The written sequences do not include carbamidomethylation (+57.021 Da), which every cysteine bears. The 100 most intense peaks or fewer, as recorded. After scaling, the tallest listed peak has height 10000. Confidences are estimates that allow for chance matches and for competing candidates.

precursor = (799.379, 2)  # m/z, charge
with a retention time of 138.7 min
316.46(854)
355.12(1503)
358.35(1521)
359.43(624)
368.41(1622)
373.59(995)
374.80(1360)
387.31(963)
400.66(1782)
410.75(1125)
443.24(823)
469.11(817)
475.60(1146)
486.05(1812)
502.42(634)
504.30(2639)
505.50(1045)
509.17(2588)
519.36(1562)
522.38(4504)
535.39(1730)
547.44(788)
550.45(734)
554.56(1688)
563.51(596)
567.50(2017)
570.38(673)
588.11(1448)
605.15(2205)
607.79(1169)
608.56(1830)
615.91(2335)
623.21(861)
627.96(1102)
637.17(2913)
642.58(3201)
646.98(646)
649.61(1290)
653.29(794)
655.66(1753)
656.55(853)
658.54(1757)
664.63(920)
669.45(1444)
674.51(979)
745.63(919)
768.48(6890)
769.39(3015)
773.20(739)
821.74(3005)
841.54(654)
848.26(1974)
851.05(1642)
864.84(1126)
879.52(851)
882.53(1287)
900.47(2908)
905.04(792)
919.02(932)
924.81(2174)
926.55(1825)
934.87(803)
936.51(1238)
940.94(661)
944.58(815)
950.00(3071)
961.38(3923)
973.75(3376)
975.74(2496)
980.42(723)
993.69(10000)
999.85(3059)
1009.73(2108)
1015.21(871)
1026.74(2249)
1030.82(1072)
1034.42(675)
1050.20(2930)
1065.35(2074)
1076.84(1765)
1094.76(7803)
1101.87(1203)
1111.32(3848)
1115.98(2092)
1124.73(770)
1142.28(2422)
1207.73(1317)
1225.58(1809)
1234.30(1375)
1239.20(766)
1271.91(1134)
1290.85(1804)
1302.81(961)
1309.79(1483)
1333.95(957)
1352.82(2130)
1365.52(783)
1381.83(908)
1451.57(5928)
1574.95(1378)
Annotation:
m/z 355.12: b4-H2O
m/z 469.11: y8^2+
m/z 504.30: b5
m/z 505.50: b5 iso1
m/z 522.38: y4
m/z 605.15: b6
m/z 821.74: y7
m/z 848.26: b9
m/z 936.51: y8
m/z 961.38: b10
m/z 993.69: y9
m/z 1094.76: y10
m/z 1225.58: y11
m/z 1352.82: b13
m/z 1451.57: b14
Leading candidate: [+43.0058]-GGNTMTGDAIDYLVK (90%)
Modified residues: carbamylation on the N-terminus
Molecular formula: C67H108N18O25S
Theoretical neutral mass: 1596.7454 Da
Intensity explained: 28%
Backbone bonds with an ion: 10 of 14
Protein's organism: Homo sapiens
Neutral mass: 1596.743 Da
Order not shown by the fragments: G1-T4, Y12-L13

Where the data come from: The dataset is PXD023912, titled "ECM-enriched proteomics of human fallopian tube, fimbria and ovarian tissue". Derived from Homo sapiens. Conditions of this sample: material: ovary; clinical group: healthy; extract: ECM-enriched fraction. The sample was digested using trypsin. Data acquired on Q Exactive. Expect fragment mass errors of up to 0.5 m/z.